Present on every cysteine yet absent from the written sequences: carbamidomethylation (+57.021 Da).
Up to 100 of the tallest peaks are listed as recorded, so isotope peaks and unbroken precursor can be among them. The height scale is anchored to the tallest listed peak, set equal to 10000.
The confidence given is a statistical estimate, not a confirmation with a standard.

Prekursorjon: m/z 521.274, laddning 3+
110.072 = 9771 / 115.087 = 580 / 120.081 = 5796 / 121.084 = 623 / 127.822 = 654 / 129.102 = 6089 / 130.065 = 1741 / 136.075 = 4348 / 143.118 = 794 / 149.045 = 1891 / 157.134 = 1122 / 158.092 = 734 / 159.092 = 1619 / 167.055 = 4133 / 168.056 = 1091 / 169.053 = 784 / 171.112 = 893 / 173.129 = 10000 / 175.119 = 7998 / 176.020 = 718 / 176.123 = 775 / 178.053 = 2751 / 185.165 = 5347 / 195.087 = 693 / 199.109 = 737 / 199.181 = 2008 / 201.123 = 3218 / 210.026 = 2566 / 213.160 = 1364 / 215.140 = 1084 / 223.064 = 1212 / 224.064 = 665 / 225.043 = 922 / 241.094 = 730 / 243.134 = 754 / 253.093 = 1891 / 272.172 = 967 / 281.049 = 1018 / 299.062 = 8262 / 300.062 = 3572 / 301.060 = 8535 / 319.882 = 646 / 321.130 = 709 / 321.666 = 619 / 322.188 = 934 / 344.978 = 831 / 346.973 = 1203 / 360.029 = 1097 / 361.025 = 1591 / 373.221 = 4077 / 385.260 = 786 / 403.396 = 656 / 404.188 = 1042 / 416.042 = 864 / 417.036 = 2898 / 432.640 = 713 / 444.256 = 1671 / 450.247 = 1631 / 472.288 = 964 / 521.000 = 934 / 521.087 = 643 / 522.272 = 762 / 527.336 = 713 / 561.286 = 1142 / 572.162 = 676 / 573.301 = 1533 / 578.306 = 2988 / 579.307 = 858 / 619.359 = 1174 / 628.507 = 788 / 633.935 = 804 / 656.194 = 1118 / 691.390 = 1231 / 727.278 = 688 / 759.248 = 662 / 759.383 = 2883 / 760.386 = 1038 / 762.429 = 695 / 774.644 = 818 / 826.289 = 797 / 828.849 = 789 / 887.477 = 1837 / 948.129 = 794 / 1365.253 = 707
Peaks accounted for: 175.12 = y1, 272.17 = y2, 373.22 = y3, 444.26 = y4, 573.30 = y5, 759.38 = y6, 887.48 = y7, 201.12 = b2, 158.09 = y1-NH3, 173.13 = a2, 159.09 = immonium W, 176.12 = y1 isotope, 760.39 = y6 isotope
Proposed sequence: SLLETMKWEATPR (prob. 0.99)
Formula: C69H112N18O21S
Explained intensity: 24%
Bonds covered: 8 of 12
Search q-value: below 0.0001
Observed mass: 1560.800 Da
Order taken from the database: S1-L2, L3-M6

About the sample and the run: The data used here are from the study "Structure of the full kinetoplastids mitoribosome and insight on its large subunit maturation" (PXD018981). Species listed for the study: Leishmania tarentolae and Trypanosoma cruzi cruzi. Cryo-EM study of mitoribosomes purified from the kinetoplastid parasites Leishmania tarentolae and Trypanosoma cruzi. Proteomics of the purified mitoribosome samples identifies their protein composition. The two species are analysed separately, without a treatment comparison. Proteolysis was carried out with trypsin. The fragmentation method was HCD, and the measurements were made on Q Exactive.